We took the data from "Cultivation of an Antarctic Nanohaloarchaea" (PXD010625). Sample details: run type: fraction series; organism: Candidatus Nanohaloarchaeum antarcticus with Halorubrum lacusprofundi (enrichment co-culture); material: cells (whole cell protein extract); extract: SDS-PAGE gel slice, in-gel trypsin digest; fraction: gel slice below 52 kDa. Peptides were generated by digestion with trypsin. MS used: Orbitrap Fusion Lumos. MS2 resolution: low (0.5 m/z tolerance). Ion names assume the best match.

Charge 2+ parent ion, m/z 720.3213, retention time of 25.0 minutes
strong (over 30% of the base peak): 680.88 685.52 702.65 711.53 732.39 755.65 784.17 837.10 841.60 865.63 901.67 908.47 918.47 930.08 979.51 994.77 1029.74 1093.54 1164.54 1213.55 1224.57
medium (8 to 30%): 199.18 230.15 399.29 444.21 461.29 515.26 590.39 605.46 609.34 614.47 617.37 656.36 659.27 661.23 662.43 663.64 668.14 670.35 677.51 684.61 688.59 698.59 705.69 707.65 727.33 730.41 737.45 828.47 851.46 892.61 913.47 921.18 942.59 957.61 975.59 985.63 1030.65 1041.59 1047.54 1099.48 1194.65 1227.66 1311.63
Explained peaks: y5 590.39; y6 +F 737.45; y7 +N 851.46; y8 +G 908.47; y9 +A 979.51; y10 +N 1093.54; y11 +M 1224.57; y12 +S 1311.63; y12++ 656.36; b2-NH3 199.18; b4-NH3 444.21; b5-NH3 515.26; y4 or b4 461.29; precursor-H2O++ 711.53
Interpretation: QSMNAGNFESAQR
Confidence: 0.99
Could also be: none close
Formula: C57H90N20O22S | Cleavages seen: 8 of 12 | Precursor neutral mass: 1438.628 Da | Order not shown by the fragments: E9-R13